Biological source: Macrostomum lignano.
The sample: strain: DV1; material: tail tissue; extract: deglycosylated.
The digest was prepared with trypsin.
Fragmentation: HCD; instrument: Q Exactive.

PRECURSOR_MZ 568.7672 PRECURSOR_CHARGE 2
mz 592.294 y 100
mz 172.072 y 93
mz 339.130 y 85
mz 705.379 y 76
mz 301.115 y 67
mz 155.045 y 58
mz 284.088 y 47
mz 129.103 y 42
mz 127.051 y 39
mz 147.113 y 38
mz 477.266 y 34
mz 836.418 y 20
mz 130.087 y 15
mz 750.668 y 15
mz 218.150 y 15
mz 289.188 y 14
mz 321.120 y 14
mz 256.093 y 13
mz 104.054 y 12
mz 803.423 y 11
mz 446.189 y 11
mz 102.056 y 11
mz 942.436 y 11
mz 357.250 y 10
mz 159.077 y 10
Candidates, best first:
#1 GNEMLN[+0.9840]STAAK	99%
Molecular formula: C45H77N13O19S | Calculated mass: 1135.5179 Da | Mass error: +1.7 ppm | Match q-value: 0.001 | Measured neutral mass: 1135.520 Da | Residues the ladder does not order: G1-N2, S7-T8
Labelled peaks:
mz,ion
147.113,y1
218.150,y2
289.188,y3
477.266,y5
592.294,y6
705.379,y7
836.418,y8
172.072,b2
301.115,b3
129.103,y1-H2O
130.087,y1-NH3
155.045,b2-NH3
284.088,b3-NH3
102.056,immonium E
104.054,immonium M